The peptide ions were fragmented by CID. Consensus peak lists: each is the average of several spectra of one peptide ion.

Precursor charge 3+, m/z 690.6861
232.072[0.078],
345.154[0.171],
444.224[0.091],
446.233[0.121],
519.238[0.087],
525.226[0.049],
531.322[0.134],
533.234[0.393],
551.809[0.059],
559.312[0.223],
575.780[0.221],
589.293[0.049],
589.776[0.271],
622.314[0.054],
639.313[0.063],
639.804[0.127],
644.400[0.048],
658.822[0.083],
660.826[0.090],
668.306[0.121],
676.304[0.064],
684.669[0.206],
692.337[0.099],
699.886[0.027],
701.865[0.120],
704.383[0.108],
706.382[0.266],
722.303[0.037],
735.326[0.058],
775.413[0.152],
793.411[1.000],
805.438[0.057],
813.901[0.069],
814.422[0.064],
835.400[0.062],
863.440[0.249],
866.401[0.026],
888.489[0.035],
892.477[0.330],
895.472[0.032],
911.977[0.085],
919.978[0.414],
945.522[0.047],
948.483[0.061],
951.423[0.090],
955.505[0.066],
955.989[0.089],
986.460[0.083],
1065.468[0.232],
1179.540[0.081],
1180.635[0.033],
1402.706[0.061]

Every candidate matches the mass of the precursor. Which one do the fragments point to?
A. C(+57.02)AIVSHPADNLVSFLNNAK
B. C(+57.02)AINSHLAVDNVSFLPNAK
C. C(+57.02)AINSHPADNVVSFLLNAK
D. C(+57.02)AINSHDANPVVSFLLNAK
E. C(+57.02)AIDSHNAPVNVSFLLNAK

Option A. Number of matched b and y ions: 20 for A, 5 for B, 7 for C, 7 for D and 9 for E.

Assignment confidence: 99%
Fragment assignments: 232.07 b2 | 345.15 b3 | 444.22 b4 | 446.23 y4 | 533.23 b10++ | 559.31 y5 | 589.78 b11++ | 639.31 b12++ | 668.31 b6 | 684.67 precursor-H2O+++ | 701.87 y13++ | 706.38 y6 | 775.41 y7-H2O | 793.41 y7 | 813.90 y15++ | 863.44 y16++ | 892.48 y8 | 919.98 y17++ | 951.42 b9 | 955.51 y18++ | 1065.47 b10 | 1402.71 y13